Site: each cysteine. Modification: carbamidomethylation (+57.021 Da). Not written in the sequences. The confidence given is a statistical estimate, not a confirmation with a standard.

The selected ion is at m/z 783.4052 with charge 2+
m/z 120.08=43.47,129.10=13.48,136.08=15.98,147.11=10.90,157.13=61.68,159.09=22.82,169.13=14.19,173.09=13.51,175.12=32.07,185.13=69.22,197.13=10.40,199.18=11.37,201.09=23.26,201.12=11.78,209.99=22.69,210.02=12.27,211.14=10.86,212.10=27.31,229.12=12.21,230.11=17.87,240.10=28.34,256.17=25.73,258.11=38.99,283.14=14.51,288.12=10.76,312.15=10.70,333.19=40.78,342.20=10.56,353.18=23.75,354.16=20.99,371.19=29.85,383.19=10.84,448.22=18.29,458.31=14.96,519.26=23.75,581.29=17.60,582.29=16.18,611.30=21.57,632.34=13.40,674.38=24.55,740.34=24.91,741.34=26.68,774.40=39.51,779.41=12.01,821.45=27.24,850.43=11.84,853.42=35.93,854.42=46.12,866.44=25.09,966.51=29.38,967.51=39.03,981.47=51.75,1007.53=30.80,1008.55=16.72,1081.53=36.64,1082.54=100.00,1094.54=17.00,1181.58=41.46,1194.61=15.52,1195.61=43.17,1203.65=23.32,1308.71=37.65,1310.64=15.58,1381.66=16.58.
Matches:
#1 ALAESIDSFLADWK - fairly confident, 90%
Error: +11.8 ppm | Bonds covered: 12 of 13 | Species: Toxoplasma gondii | Observed mass: 1564.796 Da
Peaks accounted for:
| m/z | ion |
|---|---|
| 185.13 | b2 |
| 157.13 | a2 |
| 981.47 | y8 |
| 120.08 | immonium F |
| 1181.58 | y10 |
| 333.19 | y2 |
| 256.17 | b3 |
| 866.44 | y7 |
| 519.26 | y4 |
| 159.09 | immonium W |
| 448.22 | y3 |
| 1094.54 | y9 |
| 1381.66 | y12 |
| 582.29 | y10-H2O²⁺ |
| 1310.64 | y11 |
| 129.10 | y1-H2O |
| 632.34 | y5 |
| 779.41 | y6 |
| 147.11 | y1 |
| 288.12 | int AES |

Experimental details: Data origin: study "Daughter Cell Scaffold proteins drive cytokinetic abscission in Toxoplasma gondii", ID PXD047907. Species sampled: Toxoplasma gondii GT1. Recorded for this sample: material: tachyzoites. Digest: trypsin. Recorded on Q Exactive.